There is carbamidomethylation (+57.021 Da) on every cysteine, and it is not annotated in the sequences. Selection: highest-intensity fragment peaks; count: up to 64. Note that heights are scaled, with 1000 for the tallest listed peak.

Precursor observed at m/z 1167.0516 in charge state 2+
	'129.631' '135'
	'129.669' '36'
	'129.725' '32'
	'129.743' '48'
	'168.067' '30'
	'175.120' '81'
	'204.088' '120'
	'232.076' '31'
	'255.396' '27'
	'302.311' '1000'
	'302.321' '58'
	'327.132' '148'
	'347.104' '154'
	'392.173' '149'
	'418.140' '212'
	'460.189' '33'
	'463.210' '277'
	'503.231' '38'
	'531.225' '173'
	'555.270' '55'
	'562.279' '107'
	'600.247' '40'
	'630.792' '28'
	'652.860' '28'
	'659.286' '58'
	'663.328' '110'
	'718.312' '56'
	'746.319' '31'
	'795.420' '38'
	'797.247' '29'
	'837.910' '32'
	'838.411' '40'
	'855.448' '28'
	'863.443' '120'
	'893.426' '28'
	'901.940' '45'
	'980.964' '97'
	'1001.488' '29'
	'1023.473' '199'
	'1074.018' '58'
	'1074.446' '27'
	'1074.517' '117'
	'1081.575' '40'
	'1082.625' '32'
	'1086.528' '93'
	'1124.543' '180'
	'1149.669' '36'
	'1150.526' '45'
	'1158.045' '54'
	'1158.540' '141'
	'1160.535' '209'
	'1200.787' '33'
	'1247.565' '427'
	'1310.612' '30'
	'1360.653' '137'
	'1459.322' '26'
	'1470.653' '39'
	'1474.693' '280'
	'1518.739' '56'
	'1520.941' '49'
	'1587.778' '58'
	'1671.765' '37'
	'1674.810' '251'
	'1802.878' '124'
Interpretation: ADCALQSLNLSHCSLTVAGCR (99%)
PTMs: only the fixed ones
Calculated mass: 2332.0722 Da
Precursor mass error: +7.0 ppm
Bond coverage: 17 of 20
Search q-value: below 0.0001
Fragment annotation: 175.120 = y1, 232.076 = internal CA, 347.104 = b3, 392.173 = y3, 418.140 = b4, 460.189 = internal DCAL, 463.210 = y4, 503.231 = a5, 531.225 = b5, 562.279 = y5, 659.286 = b6, 663.328 = y6, 746.319 = b7, 837.910 = y15++, 838.411 = y15++ M+1, 863.443 = y8, 893.426 = y16-NH3++, 901.940 = y16++, 1023.473 = y9, 1074.018 = y19++, 1074.517 = y19++ M+1, 1086.528 = b10, 1158.045 = parent-H2O++, 1158.540 = parent-NH3++, 1160.535 = y10, 1247.565 = y11, 1310.612 = b12, 1360.653 = y12, 1470.653 = b13, 1474.693 = y13, 1587.778 = y14, 1674.810 = y15, 1802.878 = y16

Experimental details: Derived from Bos taurus. Pooled oocytes lysed in 8 M urea, reduced, alkylated, trypsin digested, desalted on Oasis HLB; nanoAcquity UPLC with a T3 HSS C18 column and a 155 min gradient; Q Exactive HF, DDA Top20. Conditions of this sample: material: in vitro matured oocytes (pool of 200). Protease: trypsin.